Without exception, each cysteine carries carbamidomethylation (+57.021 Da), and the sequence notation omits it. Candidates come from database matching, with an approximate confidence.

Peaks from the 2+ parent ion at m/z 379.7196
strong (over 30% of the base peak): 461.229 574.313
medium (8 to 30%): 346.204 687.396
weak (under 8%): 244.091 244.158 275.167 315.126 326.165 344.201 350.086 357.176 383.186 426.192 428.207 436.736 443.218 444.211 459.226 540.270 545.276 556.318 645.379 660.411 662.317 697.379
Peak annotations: 244.091 (internal DAG), 275.167 (y3), 315.126 (internal DAGA), 344.201 (y7(2+)), 346.204 (y4), 443.218 (y5-H2O), 461.229 (y5), 574.313 (y6), 687.396 (y7)
Interpretation: ALIDAGAK (almost certain, 99%)
Modifications: none | Calculated monoisotopic mass: 757.4334 Da | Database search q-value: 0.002 | From protein: Glutamate dehydrogenase (PDIGIT_LOCUS11818, A0A9W4UM32) | Protein's organism: Periconia digitata | Order taken from the database: G6-K8

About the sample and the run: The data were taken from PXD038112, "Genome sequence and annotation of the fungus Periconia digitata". Organism(s): Periconia digitata. Mycelium ground in liquid nitrogen, sequential Tris/NaCl/urea/guanidine extraction, reduction, alkylation, trypsin digestion, C18 cleanup; nanoUHPLC timsTOF Pro PASEF DDA, Aurora C18 column, 57 min gradient. The sample: strain: Y3 (CNCM I-4278); material: mycelium. Protease for the digest: trypsin. Instrument for these spectra: timsTOF Pro.